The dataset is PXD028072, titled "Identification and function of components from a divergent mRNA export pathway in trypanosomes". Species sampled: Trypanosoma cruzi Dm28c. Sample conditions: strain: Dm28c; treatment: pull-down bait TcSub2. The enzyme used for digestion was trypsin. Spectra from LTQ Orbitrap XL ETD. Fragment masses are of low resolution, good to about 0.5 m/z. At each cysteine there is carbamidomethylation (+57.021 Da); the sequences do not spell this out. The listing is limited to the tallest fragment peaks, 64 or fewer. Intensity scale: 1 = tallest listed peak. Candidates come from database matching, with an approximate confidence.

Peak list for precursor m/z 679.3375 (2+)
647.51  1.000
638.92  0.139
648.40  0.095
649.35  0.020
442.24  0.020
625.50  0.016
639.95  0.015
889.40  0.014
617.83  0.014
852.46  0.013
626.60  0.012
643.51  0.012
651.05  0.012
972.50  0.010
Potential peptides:
1. RVGEQFTAM[+15.9949]FR	60%
Observed mass: 1356.660 Da
Ions assigned:
b4+: 442.24